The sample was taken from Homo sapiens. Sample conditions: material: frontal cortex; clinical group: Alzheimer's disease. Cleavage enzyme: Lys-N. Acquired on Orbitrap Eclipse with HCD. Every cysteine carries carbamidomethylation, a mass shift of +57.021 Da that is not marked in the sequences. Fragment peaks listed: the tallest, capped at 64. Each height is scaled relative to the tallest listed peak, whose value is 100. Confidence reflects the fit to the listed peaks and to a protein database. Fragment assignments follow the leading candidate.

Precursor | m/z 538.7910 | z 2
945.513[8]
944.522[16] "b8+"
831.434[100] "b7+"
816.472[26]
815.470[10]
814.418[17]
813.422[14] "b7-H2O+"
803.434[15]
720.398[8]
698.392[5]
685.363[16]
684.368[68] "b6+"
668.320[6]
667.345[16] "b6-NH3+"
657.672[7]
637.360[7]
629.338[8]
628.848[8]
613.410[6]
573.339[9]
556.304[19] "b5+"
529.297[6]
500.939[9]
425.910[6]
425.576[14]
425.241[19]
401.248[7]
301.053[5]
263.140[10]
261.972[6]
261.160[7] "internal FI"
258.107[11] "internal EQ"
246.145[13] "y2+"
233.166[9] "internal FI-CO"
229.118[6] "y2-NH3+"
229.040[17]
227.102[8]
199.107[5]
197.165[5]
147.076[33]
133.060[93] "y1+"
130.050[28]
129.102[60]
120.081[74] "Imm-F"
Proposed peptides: {"KQGLEQFIN": "70%", "KQVAEQFLN": "30%"}
Another sequence also explains some of the peaks.
Neutral mass: 1075.567 Da